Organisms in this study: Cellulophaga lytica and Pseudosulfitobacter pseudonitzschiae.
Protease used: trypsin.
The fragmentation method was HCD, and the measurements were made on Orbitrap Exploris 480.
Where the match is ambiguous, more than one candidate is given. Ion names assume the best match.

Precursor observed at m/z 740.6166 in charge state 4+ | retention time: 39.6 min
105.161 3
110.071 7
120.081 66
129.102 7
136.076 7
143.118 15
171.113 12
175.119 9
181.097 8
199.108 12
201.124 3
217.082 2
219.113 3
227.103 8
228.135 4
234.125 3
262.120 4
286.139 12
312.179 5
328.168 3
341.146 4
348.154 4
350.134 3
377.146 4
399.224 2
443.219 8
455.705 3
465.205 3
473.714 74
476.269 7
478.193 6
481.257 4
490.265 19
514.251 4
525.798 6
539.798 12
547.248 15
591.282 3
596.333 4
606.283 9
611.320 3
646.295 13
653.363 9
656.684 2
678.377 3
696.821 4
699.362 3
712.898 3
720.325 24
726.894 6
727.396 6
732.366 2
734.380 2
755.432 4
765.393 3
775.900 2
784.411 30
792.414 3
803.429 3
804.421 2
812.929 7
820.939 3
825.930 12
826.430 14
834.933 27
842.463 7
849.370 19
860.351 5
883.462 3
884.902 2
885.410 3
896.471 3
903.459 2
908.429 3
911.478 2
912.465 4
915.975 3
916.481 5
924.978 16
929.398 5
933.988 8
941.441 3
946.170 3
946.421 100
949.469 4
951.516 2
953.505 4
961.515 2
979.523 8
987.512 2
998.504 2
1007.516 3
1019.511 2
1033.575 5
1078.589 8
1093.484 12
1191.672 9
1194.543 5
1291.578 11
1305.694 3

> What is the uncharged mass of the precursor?
2958.437 Da. Working: subtract the proton mass 1.00728 from the m/z, then multiply by 4.

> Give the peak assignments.
175.119	y1 +R
312.179	y2 +H
443.219	y3 +M
606.283	y4 +Y
720.325	y5 +N
849.370	y6 +E
946.421	y7 +P
473.714	y7++
1093.484	y8 +F
547.248	y8++
1194.543	y9 +T
1291.578	y10 +P
646.295	y10++
696.821	y11++ +T
941.441	y15++
171.113	b2 +GL
286.139	b3 +D
399.224	b4 +L
514.251	b5 +D
755.432	b7 +KI
842.463	b8 +S
979.523	b9 +H
490.265	b9++
1078.589	b10 +V
539.798	b10++
1191.672	b11 +I
596.333	b11++
653.363	b12++ +N
726.894	b13++ +F
784.411	b14++ +D
834.933	b15++ +T
883.462	b16++ +P
933.988	b17++ +T
1007.516	b18++ +F
929.398	y7-NH3
465.205	y7-NH3++
961.515	b9-H2O
481.257	b9-H2O++
775.900	b14-NH3++
825.930	b15-H2O++
826.430	b15-NH3++
924.978	b17-H2O++
998.504	b18-H2O++
143.118	a2
181.097	int(TP-H2O)
199.108	int(TP)
201.124	int(IS)
217.082	int(DT)
227.103	int(PE)
228.135	int(IN)
234.125	int(NF-CO)
262.120	int(NF)
341.146	int(PEN)
377.146	int(NFD)
478.193	int(NFDT)
110.071	H immonium
120.081	F immonium
136.076	Y immonium
727.396	b13++ 13C

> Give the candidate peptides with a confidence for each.
GLDLDKISHVINFDTPTFPENYMHR, probability 0.99

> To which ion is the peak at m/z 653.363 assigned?
What appears at m/z 653.363 is b12++, namely the first 12 residues (GLDLDKISHVIN), charge 2+.

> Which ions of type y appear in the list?
y1, y2, y3, y4, y5, y6, y7, y8, y9, y10, y11 and y15.

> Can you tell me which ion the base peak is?
You are looking at y7 at m/z 946.421, which corresponds to the last 7 residues (PENYMHR), charge 1+.